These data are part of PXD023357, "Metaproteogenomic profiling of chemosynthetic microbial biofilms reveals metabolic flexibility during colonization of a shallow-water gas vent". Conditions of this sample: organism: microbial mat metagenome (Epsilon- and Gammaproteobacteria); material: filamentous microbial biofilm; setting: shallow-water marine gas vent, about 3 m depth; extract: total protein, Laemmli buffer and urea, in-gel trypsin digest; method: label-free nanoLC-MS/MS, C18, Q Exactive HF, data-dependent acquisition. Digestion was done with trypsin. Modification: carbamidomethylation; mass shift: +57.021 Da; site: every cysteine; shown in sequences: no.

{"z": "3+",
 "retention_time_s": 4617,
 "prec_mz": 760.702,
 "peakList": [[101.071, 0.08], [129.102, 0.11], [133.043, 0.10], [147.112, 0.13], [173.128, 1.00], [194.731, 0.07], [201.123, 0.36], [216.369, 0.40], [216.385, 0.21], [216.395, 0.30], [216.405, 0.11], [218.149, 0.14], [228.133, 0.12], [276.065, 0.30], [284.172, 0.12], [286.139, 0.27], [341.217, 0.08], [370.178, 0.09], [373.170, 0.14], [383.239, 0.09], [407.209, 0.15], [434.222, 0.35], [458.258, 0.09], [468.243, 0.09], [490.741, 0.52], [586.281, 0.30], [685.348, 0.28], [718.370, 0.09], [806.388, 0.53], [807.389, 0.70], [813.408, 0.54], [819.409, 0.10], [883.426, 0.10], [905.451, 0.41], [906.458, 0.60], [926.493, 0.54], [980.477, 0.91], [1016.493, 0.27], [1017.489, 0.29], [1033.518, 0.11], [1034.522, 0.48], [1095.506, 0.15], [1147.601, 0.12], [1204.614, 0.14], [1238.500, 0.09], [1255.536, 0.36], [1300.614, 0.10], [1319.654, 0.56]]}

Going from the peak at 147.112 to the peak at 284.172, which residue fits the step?
The difference is 137.060, which corresponds to histidine (H), residue mass 137.059.

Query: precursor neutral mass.
Result 2279.084 Da; calc: (m/z − 1.00728) × 3.

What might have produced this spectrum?
DKDQVVQIVCDPADNAEVHK 99%

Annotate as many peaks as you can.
{"immonium Q": 101.071, "y1-H2O": 129.102, "immonium C(cam)": 133.043, "y1": 147.112, "y2": 284.172, "int(VQI)": 341.217, "y3": 383.239, "b7++": 407.209, "y9++": 490.741, "b5": 586.281, "b6": 685.348, "b7": 813.408, "y8": 883.426, "b8": 926.493, "y9": 980.477, "y10": 1095.506, "y11-NH3": 1238.500, "y11": 1255.536, "b11": 1300.614}

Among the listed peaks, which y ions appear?
y1, y2, y3, y8, y9, y10 and y11.

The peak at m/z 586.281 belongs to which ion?
The identity of the m/z 586.281 peak is b5: the first 5 residues (DKDQV), charge 1+.

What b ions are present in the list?
b5, b6, b7, b8 and b11.